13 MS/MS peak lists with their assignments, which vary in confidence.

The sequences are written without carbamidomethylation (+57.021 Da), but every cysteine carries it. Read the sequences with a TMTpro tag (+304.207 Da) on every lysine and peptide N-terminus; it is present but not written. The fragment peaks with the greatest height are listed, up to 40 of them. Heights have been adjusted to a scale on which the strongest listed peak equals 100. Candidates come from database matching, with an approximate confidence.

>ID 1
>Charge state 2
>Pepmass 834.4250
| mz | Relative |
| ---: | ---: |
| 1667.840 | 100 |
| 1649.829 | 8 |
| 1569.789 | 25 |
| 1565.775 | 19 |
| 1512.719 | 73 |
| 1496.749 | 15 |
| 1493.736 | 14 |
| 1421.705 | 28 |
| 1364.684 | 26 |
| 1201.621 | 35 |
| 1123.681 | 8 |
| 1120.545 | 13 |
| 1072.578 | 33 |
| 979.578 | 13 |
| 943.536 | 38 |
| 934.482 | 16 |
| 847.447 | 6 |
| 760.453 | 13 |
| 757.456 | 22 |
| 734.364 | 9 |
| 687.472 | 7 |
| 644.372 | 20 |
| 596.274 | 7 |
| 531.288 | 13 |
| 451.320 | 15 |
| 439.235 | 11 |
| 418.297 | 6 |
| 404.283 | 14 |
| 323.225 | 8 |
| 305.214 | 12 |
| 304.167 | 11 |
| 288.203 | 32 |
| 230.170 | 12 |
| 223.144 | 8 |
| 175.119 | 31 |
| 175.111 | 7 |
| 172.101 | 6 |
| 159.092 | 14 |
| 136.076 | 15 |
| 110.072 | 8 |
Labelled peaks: 175.12: y1 +R, 934.48: y7, 1120.55: y9 +AD, 734.36: b4, 847.45: b5 +I, 1493.74: b10, 1667.84: p, 159.09: W immonium, 305.21: tag ion
Top candidate: QDADIWEMLSR 45%

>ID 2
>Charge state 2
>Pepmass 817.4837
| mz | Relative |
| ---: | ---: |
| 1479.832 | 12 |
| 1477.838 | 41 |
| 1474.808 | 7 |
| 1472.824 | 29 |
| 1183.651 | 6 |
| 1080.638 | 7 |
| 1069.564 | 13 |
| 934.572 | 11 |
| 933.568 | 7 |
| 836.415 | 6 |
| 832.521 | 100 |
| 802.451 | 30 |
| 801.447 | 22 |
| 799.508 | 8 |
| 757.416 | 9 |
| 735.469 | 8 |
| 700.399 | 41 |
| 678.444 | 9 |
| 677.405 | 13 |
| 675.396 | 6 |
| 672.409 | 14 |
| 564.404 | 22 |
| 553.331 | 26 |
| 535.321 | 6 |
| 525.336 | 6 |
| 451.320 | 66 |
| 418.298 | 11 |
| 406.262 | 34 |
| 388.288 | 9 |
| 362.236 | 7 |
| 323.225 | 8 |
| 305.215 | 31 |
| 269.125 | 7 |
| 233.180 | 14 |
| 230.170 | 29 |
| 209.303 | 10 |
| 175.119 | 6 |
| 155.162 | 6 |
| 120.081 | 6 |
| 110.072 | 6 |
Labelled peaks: -
Top candidate: no confident match

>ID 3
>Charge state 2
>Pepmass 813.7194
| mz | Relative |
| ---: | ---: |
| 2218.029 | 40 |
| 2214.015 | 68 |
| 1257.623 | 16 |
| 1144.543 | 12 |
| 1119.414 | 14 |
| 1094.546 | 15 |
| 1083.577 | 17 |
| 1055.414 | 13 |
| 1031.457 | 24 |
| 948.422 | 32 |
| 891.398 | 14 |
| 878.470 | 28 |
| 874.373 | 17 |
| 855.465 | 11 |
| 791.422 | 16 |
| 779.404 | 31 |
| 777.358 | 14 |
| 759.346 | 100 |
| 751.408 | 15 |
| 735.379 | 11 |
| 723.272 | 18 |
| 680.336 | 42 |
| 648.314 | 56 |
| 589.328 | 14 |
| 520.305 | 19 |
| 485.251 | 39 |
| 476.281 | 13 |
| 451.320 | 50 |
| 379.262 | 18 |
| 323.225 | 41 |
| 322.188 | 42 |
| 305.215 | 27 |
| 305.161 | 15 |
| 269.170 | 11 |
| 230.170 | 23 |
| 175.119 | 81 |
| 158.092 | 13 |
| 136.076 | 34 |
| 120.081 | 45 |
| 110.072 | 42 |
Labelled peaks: -
Top candidate: not identified

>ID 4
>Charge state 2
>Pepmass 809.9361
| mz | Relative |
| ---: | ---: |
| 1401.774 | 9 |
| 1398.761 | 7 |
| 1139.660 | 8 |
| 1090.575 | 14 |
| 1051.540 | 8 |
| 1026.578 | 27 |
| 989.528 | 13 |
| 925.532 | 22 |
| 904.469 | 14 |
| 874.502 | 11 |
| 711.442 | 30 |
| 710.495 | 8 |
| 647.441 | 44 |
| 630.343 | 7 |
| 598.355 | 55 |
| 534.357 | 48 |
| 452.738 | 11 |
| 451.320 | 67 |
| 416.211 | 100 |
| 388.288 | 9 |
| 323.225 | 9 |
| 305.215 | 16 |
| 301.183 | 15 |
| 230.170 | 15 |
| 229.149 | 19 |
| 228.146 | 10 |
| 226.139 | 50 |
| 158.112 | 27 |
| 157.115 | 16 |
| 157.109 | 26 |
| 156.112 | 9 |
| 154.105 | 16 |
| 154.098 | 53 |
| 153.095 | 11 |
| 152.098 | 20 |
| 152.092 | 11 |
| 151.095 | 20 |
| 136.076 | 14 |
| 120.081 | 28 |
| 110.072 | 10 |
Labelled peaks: -
Top candidate: no peptide assigned

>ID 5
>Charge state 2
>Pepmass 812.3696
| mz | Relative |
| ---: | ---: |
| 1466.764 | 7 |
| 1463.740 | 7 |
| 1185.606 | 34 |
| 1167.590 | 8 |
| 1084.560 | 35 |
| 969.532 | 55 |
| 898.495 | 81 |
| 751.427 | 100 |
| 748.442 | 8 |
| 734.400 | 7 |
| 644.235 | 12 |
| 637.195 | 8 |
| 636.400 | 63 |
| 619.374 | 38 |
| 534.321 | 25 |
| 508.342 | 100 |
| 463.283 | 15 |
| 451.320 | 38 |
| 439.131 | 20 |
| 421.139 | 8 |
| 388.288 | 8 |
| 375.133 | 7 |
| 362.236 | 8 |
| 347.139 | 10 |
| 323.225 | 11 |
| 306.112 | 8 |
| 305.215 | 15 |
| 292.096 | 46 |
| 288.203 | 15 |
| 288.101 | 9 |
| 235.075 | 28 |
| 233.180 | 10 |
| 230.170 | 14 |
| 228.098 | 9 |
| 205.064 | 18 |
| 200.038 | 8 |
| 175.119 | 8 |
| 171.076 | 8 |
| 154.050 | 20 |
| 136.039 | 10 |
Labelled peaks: -
Top candidate: no confident match

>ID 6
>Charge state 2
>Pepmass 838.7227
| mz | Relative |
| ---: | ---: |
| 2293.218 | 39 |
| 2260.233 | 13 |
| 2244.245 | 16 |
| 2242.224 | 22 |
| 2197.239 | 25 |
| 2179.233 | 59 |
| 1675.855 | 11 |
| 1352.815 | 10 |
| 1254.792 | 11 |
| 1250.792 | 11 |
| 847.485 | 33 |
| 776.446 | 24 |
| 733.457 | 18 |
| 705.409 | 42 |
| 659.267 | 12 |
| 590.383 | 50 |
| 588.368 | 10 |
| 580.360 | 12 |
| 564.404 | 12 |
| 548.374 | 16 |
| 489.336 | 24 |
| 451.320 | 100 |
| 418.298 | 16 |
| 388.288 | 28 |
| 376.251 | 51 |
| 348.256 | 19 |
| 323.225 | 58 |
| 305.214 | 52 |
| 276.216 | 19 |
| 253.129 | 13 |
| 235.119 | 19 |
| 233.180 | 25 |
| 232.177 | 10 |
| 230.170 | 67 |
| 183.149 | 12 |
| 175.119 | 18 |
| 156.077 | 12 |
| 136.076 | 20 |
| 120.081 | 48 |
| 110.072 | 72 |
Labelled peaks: -
Top candidate: none found

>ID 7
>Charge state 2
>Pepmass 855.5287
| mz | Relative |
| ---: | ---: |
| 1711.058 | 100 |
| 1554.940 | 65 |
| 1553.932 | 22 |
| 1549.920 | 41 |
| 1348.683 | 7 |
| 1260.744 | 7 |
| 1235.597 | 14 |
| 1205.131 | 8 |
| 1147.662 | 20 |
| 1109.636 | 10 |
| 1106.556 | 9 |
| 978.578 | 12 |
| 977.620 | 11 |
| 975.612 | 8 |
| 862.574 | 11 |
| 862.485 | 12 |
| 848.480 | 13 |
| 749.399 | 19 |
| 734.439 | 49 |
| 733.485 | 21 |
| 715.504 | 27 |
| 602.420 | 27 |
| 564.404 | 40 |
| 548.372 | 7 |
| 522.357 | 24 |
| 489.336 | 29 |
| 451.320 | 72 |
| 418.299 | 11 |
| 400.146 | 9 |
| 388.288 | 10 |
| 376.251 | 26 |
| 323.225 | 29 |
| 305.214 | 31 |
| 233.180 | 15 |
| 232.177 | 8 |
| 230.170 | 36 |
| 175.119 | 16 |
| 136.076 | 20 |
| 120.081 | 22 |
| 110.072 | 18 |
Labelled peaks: 451.32: y1 +K, 522.36: y2 +A, 734.44: y4 +PD, 848.48: y5 +N, 376.25: b1 +A, 489.34: b2 +I, 602.42: b3 +I, 715.50: b4 +L, 862.57: b5 +F, 120.08: F immonium, 305.21: tag ion
Top candidate: AIILFNPDAK 95%
Monoisotopic mass: 1709.0373 Da
Precursor error: +3.2 ppm
Backbone bonds with an ion: 8 of 9

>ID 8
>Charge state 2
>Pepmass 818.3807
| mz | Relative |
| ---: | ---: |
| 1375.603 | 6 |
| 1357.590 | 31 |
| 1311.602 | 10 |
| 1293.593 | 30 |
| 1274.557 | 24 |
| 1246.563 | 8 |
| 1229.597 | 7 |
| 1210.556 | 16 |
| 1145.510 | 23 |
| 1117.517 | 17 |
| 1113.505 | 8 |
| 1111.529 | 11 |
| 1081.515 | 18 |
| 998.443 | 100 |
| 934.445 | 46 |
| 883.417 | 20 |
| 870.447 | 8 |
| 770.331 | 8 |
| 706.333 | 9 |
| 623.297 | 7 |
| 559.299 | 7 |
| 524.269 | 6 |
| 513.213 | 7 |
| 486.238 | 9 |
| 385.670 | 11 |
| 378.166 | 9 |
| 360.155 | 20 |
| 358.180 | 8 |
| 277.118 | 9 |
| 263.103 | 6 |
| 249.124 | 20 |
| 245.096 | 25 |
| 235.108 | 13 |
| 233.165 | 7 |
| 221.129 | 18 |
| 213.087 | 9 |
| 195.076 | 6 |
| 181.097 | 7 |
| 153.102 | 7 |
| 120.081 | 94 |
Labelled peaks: -
Top candidate: unassigned

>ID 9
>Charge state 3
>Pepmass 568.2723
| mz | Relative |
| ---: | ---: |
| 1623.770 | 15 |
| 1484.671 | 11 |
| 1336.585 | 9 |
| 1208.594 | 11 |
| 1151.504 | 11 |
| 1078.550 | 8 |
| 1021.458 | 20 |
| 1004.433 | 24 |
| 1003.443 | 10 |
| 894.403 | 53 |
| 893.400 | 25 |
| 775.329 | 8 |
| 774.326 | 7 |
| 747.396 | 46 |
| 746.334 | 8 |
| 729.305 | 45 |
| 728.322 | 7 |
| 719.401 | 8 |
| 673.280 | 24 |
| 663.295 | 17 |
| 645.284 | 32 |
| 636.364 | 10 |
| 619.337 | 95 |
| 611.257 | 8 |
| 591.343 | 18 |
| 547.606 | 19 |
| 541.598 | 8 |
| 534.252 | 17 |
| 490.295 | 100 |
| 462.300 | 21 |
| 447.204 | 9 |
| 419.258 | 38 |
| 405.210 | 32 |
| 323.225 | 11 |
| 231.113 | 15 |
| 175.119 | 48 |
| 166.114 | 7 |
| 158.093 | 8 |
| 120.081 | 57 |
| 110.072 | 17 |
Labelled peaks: -
Top candidate: no reliable match

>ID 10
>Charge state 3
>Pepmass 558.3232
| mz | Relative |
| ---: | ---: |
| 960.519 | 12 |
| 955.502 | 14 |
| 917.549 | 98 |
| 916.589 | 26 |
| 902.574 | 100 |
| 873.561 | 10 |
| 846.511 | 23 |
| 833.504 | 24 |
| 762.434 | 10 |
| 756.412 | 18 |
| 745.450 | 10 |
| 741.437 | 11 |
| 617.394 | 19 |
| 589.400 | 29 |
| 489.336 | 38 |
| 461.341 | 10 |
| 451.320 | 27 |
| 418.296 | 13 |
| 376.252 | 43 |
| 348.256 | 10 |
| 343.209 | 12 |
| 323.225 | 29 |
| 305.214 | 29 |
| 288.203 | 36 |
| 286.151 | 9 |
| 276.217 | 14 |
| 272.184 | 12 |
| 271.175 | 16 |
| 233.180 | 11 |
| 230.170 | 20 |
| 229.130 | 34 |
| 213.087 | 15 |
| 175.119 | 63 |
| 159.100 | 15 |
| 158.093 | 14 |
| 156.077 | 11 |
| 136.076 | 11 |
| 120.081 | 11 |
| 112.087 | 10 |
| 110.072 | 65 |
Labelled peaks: -
Top candidate: unidentified

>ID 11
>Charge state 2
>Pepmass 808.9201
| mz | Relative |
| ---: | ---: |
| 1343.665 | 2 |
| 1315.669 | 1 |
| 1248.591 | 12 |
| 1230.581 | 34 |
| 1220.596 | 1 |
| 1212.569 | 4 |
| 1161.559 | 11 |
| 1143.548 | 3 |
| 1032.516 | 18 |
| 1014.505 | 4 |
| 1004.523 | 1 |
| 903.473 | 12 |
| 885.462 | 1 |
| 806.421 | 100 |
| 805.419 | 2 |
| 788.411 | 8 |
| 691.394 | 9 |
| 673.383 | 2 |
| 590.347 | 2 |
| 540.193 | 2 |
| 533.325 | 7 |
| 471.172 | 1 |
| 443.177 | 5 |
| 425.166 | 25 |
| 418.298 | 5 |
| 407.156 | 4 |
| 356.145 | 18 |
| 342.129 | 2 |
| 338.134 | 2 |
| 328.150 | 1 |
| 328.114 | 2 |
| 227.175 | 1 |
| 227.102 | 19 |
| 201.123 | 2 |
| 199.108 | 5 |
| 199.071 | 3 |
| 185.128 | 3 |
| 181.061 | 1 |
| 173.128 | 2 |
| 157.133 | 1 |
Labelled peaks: -
Top candidate: not identified

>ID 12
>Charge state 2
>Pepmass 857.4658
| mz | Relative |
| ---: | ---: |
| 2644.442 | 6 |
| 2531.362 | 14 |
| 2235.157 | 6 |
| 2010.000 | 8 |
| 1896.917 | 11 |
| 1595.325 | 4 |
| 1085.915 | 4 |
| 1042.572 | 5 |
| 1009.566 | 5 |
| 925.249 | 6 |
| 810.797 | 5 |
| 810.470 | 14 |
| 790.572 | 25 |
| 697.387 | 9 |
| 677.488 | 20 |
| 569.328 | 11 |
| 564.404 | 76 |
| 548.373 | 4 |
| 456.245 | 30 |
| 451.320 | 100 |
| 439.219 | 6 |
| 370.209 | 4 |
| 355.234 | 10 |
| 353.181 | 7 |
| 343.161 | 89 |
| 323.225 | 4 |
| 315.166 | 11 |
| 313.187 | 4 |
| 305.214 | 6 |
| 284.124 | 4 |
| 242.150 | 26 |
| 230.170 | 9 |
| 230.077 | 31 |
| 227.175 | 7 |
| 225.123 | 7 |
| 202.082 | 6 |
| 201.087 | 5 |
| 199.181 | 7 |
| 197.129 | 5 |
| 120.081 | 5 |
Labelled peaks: -
Top candidate: no reliable match

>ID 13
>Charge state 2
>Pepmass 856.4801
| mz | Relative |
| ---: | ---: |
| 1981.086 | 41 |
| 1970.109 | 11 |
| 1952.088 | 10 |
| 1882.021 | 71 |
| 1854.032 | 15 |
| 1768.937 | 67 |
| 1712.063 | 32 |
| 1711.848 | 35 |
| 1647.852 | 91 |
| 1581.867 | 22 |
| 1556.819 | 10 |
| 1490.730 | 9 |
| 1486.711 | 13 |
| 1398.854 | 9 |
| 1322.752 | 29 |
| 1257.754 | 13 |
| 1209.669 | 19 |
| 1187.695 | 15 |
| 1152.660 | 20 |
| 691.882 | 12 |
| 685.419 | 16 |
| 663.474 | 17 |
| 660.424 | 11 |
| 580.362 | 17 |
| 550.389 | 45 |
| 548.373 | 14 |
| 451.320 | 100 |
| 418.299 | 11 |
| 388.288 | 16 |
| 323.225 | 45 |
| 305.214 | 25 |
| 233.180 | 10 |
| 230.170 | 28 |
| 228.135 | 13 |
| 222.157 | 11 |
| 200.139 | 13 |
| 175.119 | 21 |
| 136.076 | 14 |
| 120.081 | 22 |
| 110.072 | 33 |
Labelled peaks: -
Top candidate: no reliable match

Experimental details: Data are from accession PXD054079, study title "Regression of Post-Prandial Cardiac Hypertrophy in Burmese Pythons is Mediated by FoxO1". The sample originates from Python bivittatus. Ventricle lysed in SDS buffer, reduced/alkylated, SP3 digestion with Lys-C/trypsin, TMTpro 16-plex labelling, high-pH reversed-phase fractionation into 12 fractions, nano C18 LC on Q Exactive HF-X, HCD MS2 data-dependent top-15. Protein digestion was performed with trypsin. Measurements were performed with Q Exactive HF-X as the instrument. Charge deconvolution was applied to those fragments whose charge was readable.